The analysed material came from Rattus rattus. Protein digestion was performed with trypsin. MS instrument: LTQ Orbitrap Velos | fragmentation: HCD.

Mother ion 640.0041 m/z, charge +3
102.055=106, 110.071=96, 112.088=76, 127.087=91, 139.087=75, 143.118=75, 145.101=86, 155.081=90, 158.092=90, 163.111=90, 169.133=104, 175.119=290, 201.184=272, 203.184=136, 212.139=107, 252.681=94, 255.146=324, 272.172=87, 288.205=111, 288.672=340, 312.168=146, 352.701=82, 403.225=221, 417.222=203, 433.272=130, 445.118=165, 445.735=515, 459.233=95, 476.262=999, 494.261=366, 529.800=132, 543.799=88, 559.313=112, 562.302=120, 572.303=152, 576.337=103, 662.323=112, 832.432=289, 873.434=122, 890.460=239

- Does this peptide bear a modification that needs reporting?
  Yes, an iTRAQ 8-plex tag on the N-terminus.

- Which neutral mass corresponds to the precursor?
  1916.990 Da [(m/z − 1.00728) × 3].

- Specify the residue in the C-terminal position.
  R, arginine.

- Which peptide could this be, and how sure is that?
  1) [+304.2054]-RDQEGPVGLADFGPR	99%

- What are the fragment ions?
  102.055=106 imm E, 110.071=96 unknown, 112.088=76 imm R-NH3, 127.087=91 internal GP-CO, 139.087=75 unknown, 143.118=75 unknown, 145.101=86 unknown, 155.081=90 internal GP, 158.092=90 y(1)-NH3, 163.111=90 unknown, 169.133=104 unknown, 175.119=290 y(1), 201.184=272 unknown, 203.184=136 unknown, 212.139=107 unknown, 252.681=94 unknown, 255.146=324 y(2)-NH3, 272.172=87 y(2), 288.205=111 unknown, 288.672=340 b(2)++, 312.168=146 y(3)-NH3, 352.701=82 b(3)++, 403.225=221 unknown, 417.222=203 b(4)++, 433.272=130 unknown, 445.118=165 unknown, 445.735=515 b(5)++, 459.233=95 y(4)-NH3, 476.262=999 y(4), 494.261=366 b(6)++, 529.800=132 unknown, 543.799=88 b(7)++, 559.313=112 b(2)-NH3, 562.302=120 unknown, 572.303=152 b(8)++, 576.337=103 b(2), 662.323=112 y(6), 832.432=289 y(8), 873.434=122 b(5)-NH3, 890.460=239 b(5)